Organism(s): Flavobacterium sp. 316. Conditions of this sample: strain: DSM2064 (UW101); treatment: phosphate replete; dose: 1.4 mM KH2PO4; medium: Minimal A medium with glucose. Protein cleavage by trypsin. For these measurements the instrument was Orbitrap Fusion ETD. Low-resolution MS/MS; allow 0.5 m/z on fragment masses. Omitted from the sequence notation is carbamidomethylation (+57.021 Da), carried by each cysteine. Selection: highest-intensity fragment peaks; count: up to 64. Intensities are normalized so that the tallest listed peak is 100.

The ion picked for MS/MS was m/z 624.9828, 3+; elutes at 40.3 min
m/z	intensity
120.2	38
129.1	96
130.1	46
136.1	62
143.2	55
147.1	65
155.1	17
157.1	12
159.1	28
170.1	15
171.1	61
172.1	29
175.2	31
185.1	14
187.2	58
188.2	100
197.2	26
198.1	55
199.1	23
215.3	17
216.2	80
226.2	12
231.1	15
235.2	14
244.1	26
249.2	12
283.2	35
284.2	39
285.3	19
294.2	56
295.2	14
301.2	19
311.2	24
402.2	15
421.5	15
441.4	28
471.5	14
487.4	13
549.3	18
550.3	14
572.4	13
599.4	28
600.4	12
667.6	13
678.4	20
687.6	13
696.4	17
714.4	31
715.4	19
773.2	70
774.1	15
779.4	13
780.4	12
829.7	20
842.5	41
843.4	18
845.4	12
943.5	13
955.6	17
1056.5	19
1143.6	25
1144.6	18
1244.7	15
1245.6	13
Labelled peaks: y1 (147.1) | y2 (294.2) | y3 (441.4) | y5 (599.4) | y6 (714.4) | y7 (842.5) | y8 (955.6) | y9 (1056.5) | y10 (1143.6) | y10^2 (572.4) | y11 (1244.7) | y12^2 (687.6) | y14^2 (773.2) | y15^2 (829.7) | b2 (216.2) | y1-H2O (129.1) | y6-H2O (696.4) | y12-H2O^2 (678.4) | b2-H2O (198.1) | b3-H2O (311.2) | a2 (188.2) | a3 (301.2) | imm F (120.2) | y5+i (600.4) | y6+i (715.4) | y7+i (843.4) | y10+i (1144.6) | y11+i (1245.6)
Likeliest peptide: NTIGNETSTIKDASFFK
Conf.: 0.99
Competing matches: none
Calculated monoisotopic mass: 1871.9265 Da; Intensity explained: 53%; Bonds covered: 13 of 16; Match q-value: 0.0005; From protein: Phosphoribosylformylglycinamidine synthase (purL, A0A444W5F8); Order taken from the database: N1-T2, G4-N5, A13-S14